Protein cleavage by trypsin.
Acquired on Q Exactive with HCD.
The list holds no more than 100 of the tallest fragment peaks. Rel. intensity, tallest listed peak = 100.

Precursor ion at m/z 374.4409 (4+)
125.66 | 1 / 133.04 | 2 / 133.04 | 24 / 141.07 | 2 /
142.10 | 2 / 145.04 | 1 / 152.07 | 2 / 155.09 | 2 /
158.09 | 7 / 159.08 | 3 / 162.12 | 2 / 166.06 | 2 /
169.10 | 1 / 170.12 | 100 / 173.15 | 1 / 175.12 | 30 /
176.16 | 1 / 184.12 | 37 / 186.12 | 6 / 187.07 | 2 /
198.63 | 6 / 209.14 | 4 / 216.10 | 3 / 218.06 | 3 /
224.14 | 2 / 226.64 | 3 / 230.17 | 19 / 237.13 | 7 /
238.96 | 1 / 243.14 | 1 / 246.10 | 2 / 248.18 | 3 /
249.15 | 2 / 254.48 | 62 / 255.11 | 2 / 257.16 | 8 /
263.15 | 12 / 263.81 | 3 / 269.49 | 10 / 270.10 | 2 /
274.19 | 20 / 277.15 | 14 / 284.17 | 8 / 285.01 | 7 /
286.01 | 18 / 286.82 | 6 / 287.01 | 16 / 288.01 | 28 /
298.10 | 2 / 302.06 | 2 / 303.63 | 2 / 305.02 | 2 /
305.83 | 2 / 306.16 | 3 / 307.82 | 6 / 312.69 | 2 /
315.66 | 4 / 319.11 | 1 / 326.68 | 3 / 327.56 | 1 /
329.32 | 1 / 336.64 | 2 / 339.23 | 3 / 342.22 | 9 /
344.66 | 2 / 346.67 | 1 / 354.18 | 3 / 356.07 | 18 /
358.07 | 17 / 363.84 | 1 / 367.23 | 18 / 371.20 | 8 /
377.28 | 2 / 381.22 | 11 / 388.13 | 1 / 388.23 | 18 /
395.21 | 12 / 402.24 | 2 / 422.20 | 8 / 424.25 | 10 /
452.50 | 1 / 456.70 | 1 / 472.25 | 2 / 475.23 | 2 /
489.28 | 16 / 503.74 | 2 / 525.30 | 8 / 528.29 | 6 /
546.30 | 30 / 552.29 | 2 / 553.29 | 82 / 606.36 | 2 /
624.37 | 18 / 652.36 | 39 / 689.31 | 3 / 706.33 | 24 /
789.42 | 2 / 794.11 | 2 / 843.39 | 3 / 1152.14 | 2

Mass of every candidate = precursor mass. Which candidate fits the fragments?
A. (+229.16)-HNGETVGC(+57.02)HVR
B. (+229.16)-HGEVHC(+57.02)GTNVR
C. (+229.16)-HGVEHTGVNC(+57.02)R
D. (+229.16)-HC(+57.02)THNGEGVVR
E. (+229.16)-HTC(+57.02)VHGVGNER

Candidate B: (+229.16)-HGEVHC(+57.02)GTNVR.

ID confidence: very strong, 99%
Labelled peaks: 133.04 [immonium C(cam)], 141.07 [int(GT-H2O)], 158.09 [y1-NH3], 159.08 [int(GT)], 175.12 [y1], 184.12 [b1++], 187.07 [int(GE)], 209.14 [int(VH-CO)], 216.10 [int(TN)], 218.06 [int(C(+57.02)G)], 230.17 [cleaved tag], 237.13 [int(VH)], 257.16 [y2-NH3], 263.81 [b5+++], 270.10 [int(HC(+57.02)-CO)], 274.19 [y2], 277.15 [b3++], 298.10 [int(HC(+57.02))], 319.11 [int(C(+57.02)GT)], 326.68 [b4++], 339.23 [a1], 344.66 [y6-H2O++], 367.23 [b1], 371.20 [y3-NH3], 388.23 [y3], 395.21 [b5++], 422.20 [y7++], 424.25 [b2], 472.25 [y4-NH3], 475.23 [b6++], 489.28 [y4], 503.74 [b7++], 525.30 [a3], 528.29 [y5-H2O], 546.30 [y5], 553.29 [b3], 624.37 [a4], 652.36 [b4], 689.31 [y6-NH3], 706.33 [y6], 789.42 [b5], 843.39 [y7]